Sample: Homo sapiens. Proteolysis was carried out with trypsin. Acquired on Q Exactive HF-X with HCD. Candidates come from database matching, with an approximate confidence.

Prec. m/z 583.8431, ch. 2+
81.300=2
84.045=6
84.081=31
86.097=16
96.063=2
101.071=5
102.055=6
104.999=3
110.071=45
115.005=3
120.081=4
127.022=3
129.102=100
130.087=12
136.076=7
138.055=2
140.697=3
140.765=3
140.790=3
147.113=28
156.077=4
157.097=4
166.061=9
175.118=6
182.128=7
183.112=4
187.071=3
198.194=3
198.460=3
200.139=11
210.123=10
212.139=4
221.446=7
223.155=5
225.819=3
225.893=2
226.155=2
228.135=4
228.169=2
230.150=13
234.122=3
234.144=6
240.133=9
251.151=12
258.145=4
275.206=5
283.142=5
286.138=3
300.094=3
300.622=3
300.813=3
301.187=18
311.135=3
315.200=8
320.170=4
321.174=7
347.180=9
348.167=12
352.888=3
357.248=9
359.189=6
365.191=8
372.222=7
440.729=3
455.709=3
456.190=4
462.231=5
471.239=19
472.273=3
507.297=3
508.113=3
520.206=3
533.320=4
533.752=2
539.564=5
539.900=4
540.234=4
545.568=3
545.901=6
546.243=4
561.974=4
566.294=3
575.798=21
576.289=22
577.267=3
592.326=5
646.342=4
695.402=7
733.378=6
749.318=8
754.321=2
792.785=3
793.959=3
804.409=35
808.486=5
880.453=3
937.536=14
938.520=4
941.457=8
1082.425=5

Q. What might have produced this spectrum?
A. TKELGYTVKK
ID confidence: 99%

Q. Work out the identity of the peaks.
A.
imm. E-18: 84.045
imm. K-17: 84.081
imm. L/I: 86.097
imm. E: 102.055
y1-18: 129.102
y1-17: 130.087
imm. Y: 136.076
y1: 147.113
b2-18: 212.139
b2: 230.150
y2: 275.206
y3-17: 357.248
b3: 359.189
b4: 472.273
y9^2: 533.320
y6: 695.402
y7: 808.486
y8: 937.536
Apparently also in the isolation window: QVHPDTGISSK/2 at m/z 584.80, with b2 228.135, y2 234.144, y3 321.174, b3 365.191, b5 577.267, y6 592.326, y8 804.409, y9 941.457